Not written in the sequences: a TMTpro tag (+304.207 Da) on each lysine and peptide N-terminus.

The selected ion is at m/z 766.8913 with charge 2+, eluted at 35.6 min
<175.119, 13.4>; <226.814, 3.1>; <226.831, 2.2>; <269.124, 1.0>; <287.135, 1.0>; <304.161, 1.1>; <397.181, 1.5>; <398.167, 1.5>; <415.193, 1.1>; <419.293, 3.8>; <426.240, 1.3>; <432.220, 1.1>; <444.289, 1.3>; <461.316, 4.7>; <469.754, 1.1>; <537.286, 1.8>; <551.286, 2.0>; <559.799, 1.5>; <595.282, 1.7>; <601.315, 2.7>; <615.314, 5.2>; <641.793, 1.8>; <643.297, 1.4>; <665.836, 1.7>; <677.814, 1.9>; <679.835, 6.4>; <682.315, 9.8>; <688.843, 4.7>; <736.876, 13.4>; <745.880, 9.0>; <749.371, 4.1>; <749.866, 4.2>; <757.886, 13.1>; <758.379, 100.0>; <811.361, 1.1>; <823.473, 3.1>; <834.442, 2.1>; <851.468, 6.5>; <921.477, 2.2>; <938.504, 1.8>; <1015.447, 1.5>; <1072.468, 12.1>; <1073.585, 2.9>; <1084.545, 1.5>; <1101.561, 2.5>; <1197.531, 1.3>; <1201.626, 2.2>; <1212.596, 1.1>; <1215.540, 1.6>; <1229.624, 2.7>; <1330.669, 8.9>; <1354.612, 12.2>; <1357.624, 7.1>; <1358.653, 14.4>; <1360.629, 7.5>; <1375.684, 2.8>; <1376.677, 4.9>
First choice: RGGFESYQER
Confidence: high, 99%
Formula: C60[13C]7H102N18[15N]2O21 | Monoisotopic mass: 1531.7704 Da | Precursor mass error: -1.5 ppm | Matched intensity: 69% | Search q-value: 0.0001 | Stretches of unproven order: G3-F4
Fragment ions: y1 = 175.12; y2-NH3 = 287.14; y2 = 304.16; y6-H2O 2+ = 397.18; y3-NH3 = 415.19; b5 2+ = 426.24; y3 = 432.22; b1 = 461.32; b6 2+ = 469.75; b7 2+ = 551.29; y4 = 595.28; b8 2+ = 615.31; b9 2+ = 679.84; y5 = 682.32; prec-H2O 2+ = 757.89; prec-NH3 2+ = 758.38; y6 = 811.36; a5 = 823.47; b5-NH3 = 834.44; b5 = 851.47; b6-NH3 = 921.48; b6 = 938.50; y8 = 1015.45; y9 = 1072.47; b7-NH3 = 1084.55; b7 = 1101.56; a8 = 1201.63; b8-NH3 = 1212.60; b8 = 1229.62; a9 = 1330.67; b9 = 1358.65

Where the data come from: Proteolytic enzyme: trypsin. Instrument for these spectra: Orbitrap Fusion Lumos.